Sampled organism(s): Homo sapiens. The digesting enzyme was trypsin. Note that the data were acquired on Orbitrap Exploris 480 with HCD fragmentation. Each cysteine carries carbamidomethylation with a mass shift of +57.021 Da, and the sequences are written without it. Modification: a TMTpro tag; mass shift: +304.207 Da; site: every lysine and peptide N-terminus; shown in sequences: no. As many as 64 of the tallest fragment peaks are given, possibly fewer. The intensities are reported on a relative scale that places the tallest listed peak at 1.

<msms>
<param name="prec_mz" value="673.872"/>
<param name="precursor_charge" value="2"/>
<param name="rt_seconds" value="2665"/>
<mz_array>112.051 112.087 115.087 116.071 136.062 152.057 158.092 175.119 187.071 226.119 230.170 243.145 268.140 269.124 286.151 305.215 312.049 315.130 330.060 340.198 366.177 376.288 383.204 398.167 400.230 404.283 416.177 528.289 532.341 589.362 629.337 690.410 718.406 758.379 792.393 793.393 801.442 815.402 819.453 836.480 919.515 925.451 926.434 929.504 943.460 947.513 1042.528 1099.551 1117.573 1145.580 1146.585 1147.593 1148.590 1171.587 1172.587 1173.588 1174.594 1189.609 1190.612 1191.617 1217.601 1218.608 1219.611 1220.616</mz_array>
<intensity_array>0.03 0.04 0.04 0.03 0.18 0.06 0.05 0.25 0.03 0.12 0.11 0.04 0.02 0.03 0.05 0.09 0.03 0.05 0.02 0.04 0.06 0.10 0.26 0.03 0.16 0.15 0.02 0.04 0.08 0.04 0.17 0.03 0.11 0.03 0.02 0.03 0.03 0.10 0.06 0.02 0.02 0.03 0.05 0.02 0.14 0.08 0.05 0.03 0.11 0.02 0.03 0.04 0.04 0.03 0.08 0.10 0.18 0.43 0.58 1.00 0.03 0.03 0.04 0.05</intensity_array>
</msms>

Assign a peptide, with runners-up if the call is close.
1. VQGETQPQR (99%)

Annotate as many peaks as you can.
{"112.09": "immonium R-NH3", "158.09": "y1-NH3", "175.12": "y1", "286.15": "y2-NH3", "305.22": "intact tag", "315.13": "QGE internal", "376.29": "a1", "383.20": "y3-NH3", "400.23": "y3", "404.28": "b1", "416.18": "QGET internal", "528.29": "y4", "532.34": "b2", "589.36": "b3", "629.34": "y5", "690.41": "a4", "718.41": "b4", "758.38": "y6", "801.44": "b5-H2O", "815.40": "y7", "819.45": "b5", "919.52": "a6", "925.45": "y8-H2O", "926.43": "y8-NH3", "929.50": "b6-H2O", "943.46": "y8", "947.51": "b6"}

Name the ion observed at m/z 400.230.
The peak at m/z 400.230 is assigned to y3, which represents the last 3 residues (PQR), charge 1+.

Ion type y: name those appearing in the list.
y1, y3, y4, y5, y6, y7 and y8.